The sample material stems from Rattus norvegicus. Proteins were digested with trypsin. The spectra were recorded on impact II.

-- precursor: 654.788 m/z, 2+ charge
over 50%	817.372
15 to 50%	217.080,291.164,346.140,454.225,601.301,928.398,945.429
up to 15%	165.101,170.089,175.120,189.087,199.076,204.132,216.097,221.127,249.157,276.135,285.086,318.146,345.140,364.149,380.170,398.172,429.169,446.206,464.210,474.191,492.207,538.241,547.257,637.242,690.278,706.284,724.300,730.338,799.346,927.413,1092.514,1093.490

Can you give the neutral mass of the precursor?
Mass (neutral) 1307.561 Da, computed as (m/z − 1.00728) × 2.

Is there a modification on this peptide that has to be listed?
Negative.

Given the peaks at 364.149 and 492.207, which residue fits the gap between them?
Spacing 128.058 -> glutamine (Q), residue mass 128.059.

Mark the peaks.
189.087 a2 | 204.132 y2 | 216.097 internal QS | 217.080 b2 | 276.135 internal FQ | 291.164 y3 | 345.140 internal QSE | 346.140 b3-18 | 364.149 b3 | 398.172 internal FYS | 454.225 y4 | 464.210 y8-18(2+) | 474.191 b4-18 | 492.207 b4 | 538.241 y9-17(2+) | 601.301 y5 | 690.278 b6-18 | 730.338 y6 | 817.372 y7 | 927.413 y8-18 | 928.398 y8-17 | 945.429 y8 | 1092.514 y9

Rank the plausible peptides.
DTFQSEFYSGK - very strong, 99%

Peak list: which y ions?
y2, y3, y4, y5, y6, y7, y8 and y9.